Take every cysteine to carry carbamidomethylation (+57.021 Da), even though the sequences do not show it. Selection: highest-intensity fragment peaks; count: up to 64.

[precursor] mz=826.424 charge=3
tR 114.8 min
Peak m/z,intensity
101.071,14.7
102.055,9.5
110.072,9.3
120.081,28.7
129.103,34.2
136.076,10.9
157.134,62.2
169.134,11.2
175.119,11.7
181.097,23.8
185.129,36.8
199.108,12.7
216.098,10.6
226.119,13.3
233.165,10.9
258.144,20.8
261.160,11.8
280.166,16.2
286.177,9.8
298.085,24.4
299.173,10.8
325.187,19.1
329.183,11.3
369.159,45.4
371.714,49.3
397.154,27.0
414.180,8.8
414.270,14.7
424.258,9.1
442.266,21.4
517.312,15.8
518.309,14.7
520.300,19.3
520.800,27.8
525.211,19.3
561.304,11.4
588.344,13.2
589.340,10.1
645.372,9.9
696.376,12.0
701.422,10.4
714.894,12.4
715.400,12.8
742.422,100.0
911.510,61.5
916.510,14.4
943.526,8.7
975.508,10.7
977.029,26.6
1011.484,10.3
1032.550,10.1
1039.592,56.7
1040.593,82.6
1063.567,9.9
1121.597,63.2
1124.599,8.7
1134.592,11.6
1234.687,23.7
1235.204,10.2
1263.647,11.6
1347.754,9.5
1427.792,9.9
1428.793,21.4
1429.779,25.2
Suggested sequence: CGPVQ(-17.03)MPYTLLLPSSKEGLTFR (about even, 40%)
Neutral mass: 2476.250 Da
Peaks accounted for:
| m/z | ion |
|---|---|
| 175.119 | y1 |
| 1121.597 | y10 |
| 561.304 | y10^2+ |
| 1234.687 | y11 |
| 1347.754 | y12 |
| 911.510 | y16^2+ |
| 977.029 | y17^2+ |
| 1032.550 | y18^2+ |
| 414.180 | b4 |
| 525.211 | b5 |
| 518.309 | y4-H2O |
| 701.422 | int(PYTLLL) |
| 102.055 | immonium E |
| 120.081 | immonium F |
| 136.076 | immonium Y |

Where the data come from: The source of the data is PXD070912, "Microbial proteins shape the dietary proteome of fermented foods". Recorded for this sample: material: tempeh; extract: SDS lysate, S-Trap tryptic peptides. Digest: trypsin. Precursors were fragmented using HCD; instrument: Orbitrap Exploris 480.